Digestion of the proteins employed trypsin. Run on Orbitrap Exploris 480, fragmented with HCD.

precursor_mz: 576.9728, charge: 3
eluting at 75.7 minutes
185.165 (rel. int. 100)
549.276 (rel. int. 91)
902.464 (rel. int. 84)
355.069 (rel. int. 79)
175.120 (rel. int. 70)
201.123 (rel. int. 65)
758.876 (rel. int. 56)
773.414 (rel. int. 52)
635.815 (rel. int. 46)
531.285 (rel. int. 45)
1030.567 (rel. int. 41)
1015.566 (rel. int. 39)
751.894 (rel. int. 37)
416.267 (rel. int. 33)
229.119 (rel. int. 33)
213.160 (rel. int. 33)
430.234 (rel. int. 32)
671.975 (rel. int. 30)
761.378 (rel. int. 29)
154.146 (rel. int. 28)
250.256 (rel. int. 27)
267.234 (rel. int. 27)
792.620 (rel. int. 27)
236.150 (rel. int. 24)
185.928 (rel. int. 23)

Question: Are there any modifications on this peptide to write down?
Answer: Nope.

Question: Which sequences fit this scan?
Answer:
  LVDIEEKEELDLQR: 99%

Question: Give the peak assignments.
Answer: 185.165 a2, 902.464 y7, 175.120 y1, 201.123 internal DI-CO, 758.876 y12++, 773.414 y6, 635.815 y10-H2O++, 531.285 y4, 1030.567 y8, 416.267 y3, 229.119 internal DI, 213.160 b2

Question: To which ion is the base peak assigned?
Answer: The identity of the m/z 185.165 peak is a2: the first 2 residues (LV), charge 1+, minus CO.

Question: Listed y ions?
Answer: y1, y3, y4, y6, y7, y8 and y12.

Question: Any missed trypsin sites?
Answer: Cleavage did not occur after K7; the total is 1.

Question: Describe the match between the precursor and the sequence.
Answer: Error +1.4 ppm vs. calculated m/z 576.9720.